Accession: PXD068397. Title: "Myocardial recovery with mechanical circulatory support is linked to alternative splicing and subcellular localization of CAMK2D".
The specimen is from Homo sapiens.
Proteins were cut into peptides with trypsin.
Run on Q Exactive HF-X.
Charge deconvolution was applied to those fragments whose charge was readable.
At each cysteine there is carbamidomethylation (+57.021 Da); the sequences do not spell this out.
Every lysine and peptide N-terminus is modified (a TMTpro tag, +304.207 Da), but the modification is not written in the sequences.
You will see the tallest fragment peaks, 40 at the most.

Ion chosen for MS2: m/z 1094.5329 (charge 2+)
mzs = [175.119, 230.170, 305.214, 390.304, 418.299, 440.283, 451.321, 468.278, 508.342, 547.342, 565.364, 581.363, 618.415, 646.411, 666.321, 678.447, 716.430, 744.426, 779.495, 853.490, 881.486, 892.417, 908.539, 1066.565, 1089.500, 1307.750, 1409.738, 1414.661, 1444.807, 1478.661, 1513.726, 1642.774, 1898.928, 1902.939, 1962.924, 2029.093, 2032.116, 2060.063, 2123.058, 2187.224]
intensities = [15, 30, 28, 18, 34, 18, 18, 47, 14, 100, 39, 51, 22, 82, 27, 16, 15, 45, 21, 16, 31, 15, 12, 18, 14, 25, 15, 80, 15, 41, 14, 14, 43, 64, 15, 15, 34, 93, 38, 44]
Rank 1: LEVPVEM[Oxidation]NPEGYM[Oxidation]TSR, probability 0.90
Calculated mass: 2187.0512 Da
Explained intensity: 29%
Backbone bonds with an ion: 4 of 15
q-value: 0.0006
Protein: Basal cell adhesion molecule (BCAM, P50895)
Location: 192-207
Organism: Homo sapiens
Order taken from the database: P4-S15
Matched peaks:
y1 175.12
b1 418.30
b2 547.34
b3 646.41
y6-CH4SO 666.32
y8-CH4SO 892.42
y13-CH4SO 1478.66
a1 390.30
a3 618.42
intact tag 305.21